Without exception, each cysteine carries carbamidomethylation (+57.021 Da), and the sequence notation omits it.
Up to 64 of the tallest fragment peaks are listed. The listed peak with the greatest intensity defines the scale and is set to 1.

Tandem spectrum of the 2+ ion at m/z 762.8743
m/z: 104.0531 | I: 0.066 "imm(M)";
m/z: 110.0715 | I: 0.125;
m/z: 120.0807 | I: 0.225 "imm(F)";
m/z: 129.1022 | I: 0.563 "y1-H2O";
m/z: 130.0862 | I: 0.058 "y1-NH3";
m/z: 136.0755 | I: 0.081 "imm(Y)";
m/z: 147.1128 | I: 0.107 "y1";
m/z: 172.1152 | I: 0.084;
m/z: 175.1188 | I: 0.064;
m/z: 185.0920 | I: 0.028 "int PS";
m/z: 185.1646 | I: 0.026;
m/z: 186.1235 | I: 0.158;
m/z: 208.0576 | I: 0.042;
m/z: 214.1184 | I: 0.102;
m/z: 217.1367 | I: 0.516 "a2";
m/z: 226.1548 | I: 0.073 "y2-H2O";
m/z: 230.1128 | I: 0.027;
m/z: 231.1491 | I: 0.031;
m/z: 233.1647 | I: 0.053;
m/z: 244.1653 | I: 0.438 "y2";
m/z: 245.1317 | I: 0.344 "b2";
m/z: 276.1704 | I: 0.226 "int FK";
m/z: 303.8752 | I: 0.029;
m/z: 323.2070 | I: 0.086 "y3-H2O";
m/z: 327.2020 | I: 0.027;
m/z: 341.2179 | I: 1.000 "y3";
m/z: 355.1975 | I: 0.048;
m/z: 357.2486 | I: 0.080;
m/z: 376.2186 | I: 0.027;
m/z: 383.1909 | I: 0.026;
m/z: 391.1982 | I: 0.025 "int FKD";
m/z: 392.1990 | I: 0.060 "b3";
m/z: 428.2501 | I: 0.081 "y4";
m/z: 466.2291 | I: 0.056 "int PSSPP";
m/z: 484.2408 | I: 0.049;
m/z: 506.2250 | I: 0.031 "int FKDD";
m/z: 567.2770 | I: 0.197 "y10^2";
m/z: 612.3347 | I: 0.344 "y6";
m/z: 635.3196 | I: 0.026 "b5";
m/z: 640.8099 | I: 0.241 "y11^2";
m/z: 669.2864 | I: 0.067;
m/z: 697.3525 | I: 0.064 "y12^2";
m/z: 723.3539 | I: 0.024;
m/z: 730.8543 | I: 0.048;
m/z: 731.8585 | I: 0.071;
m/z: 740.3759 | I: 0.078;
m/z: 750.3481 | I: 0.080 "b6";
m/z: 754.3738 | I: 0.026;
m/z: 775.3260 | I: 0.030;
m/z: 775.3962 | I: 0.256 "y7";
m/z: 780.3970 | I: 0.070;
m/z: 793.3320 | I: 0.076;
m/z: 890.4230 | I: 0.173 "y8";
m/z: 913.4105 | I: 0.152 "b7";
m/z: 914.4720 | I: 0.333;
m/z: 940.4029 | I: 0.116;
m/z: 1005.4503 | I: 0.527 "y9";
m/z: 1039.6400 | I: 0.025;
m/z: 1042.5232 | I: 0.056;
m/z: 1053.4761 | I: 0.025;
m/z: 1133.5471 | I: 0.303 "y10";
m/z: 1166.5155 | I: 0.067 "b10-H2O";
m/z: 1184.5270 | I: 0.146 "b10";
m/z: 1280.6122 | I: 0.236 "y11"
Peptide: MLFKDDYPSSPPK
ID confidence: 99%
PTMs: none | Bond coverage: 11 of 12 | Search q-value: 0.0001 | Protein match: SUMO-conjugating enzyme UBC9 (UBE2I, P63279) | Taxon: Homo sapiens | Neutral mass: 1523.734 Da

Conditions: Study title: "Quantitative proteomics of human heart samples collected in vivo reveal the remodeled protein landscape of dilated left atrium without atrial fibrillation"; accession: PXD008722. Species of origin: Homo sapiens. Recorded for this sample: material: right atrium biopsy; clinical group: mitral valve regurgitation; fraction: 5. Enzyme: trypsin. The mass spectrometer used was Q Exactive, with HCD as the fragmentation method.